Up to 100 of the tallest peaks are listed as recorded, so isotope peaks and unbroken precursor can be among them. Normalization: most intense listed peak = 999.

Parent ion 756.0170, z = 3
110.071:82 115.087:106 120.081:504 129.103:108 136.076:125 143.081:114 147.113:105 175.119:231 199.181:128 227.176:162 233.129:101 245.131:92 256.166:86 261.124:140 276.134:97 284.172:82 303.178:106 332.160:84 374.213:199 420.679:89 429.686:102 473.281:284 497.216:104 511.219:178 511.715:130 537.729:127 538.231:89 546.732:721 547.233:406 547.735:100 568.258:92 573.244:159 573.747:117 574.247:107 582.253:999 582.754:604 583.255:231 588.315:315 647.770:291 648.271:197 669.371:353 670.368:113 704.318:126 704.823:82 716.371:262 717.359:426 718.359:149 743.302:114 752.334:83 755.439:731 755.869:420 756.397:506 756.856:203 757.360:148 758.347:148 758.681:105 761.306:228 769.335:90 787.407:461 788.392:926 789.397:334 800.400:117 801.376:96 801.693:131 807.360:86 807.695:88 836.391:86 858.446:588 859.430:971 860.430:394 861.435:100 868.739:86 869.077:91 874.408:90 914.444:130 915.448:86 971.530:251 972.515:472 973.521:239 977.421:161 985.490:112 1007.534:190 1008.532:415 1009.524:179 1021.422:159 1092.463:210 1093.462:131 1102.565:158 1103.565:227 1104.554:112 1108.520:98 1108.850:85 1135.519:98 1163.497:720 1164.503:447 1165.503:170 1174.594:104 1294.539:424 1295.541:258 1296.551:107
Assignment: ADRDESSPYAAMLAAQ[Deamidated]DVAQR
Reliability: 95%
PTMs: deamidation on Q16
Elemental formula: C93H148N28O36S
Theoretical neutral mass: 2265.0332 Da
Share of listed intensity explained: 62%
Backbone bonds with an ion: 14 of 20
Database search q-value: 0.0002
Protein: Small ribosomal subunit protein uS11 (RPS14, P62263)
Position in protein: 64-84
Precursor neutral mass: 2265.029 Da
Order not fixed by the main ion series: A1-S7
Matched peaks: 115.09 = int AA-CO | 136.08 = immonium Y | 143.08 = int AA | 175.12 = y1 | 233.13 = int PY-CO | 245.13 = int ML | 256.17 = int LAA | 261.12 = int PY | 303.18 = y2 | 332.16 = int PYA | 374.21 = y3 | 420.68 = b8-H2O++ | 429.69 = b8++ | 473.28 = y4 | 511.22 = b9++ | 537.73 = b10-H2O++ | 538.23 = b10-H2O++ 13C | 546.73 = b10++ | 547.23 = b10++ 13C | 547.74 = b10++ 13C2 | 573.24 = b11-H2O++ | 573.75 = b11-H2O++ 13C | 574.25 = b11-H2O++ 13C2 | 582.25 = b11++ | 582.75 = b11++ 13C | 583.26 = b11++ 13C2 | 588.32 = y5 | 647.77 = b12++ | 648.27 = b12++ 13C | 704.32 = b13++ | 704.82 = b13++ 13C | 717.36 = y6 | 718.36 = y6 13C | 743.30 = b7-H2O | 761.31 = b7 | 788.39 = y7 | 789.40 = y7 13C | 859.43 = y8 | 860.43 = y8 13C | 861.44 = y8 13C2 | 972.52 = y9 | 973.52 = y9 13C | 1021.42 = b9 | 1092.46 = b10 | 1093.46 = b10 13C | 1103.57 = y10 | 1163.50 = b11 | 1164.50 = b11 13C | 1165.50 = b11 13C2 | 1174.59 = y11 | 1294.54 = b12 | 1295.54 = b12 13C | 1296.55 = b12 13C2

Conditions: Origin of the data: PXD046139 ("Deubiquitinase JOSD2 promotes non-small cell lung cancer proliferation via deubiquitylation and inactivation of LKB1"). Sample organism: Homo sapiens. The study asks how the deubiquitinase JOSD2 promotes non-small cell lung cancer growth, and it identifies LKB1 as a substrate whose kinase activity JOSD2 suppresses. Digest: trypsin. Peptides were fragmented with HCD and the spectra were recorded on Q Exactive Plus.